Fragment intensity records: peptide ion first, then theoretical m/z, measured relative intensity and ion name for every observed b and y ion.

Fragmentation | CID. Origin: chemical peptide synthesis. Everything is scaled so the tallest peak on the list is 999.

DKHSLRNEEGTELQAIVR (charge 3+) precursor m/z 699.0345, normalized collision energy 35
244.129/30 [b2]
274.187/20 [y2]
369.206/20 [b6 2+]
381.188/10 [b3]
387.271/30 [y3]
426.228/10 [b7 2+]
458.309/90 [y4]
490.749/50 [b8 2+]
555.270/120 [b9 2+]
558.306/40 [y10 2+]
581.304/20 [b5]
583.781/50 [b10 2+]
586.367/150 [y5]
622.828/20 [y11 2+]
634.305/110 [b11 2+]
679.849/40 [y12 2+]
737.405/30 [b6]
755.368/80 [b13 2+]
757.900/50 [y13 2+]
814.442/100 [y14 2+]
819.398/90 [b14 2+]
828.494/90 [y7]
854.916/50 [b15 2+]
857.958/629 [y15 2+]
911.458/60 [b16 2+]
926.487/999 [y16 2+]
929.541/40 [y8]
960.992/60 [b17 2+]
980.491/10 [b8]
986.563/100 [y9]
1115.605/30 [y10]

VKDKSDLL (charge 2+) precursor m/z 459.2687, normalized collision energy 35
132.102/20 [y1]
228.171/150 [b2]
245.186/80 [y2]
337.179/30 [b6 2+]
343.198/50 [b3]
360.213/10 [y3]
393.721/619 [b7 2+]
409.735/450 [y7 2+]
447.245/40 [y4]
471.293/50 [b4]
558.325/30 [b5]
575.340/70 [y5]
673.352/170 [b6]
690.367/999 [y6]
786.436/260 [b7]
818.462/60 [y7]

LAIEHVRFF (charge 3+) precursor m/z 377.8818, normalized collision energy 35
166.086/20 [y1]
185.128/180 [b2]
282.661/30 [b5 2+]
298.213/20 [b3]
313.155/20 [y2]
332.195/40 [b6 2+]
353.195/100 [y5 2+]
417.716/40 [y6 2+]
469.256/20 [y3]
474.259/999 [y7 2+]
483.780/20 [b8 2+]
509.777/719 [y8 2+]
568.324/30 [y4]

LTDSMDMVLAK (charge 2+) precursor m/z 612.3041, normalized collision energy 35
215.139/160 [b2]
218.150/50 [y2]
281.175/10 [y5 2+]
330.166/40 [b3]
331.234/120 [y3]
417.198/70 [b4]
430.302/70 [y4]
505.238/40 [y9 2+]
548.238/150 [b5]
555.762/140 [y10 2+]
561.343/100 [y5]
663.265/60 [b6]
676.370/310 [y6]
794.306/40 [b7]
807.410/190 [y7]
893.374/100 [b8]
894.442/270 [y8]
1006.458/70 [b9]
1009.469/999 [y9]
1077.495/110 [b10]
1110.517/120 [y10]

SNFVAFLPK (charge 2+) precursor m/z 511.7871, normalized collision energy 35
202.082/420 [b2]
244.166/300 [y2]
349.151/490 [b3]
357.250/300 [y3]
411.250/140 [y7 2+]
448.219/280 [b4]
468.271/20 [y8 2+]
504.318/270 [y4]
519.256/60 [b5]
575.355/899 [y5]
666.325/150 [b6]
674.424/799 [y6]
779.409/220 [b7]
821.492/999 [y7]
876.461/10 [b8]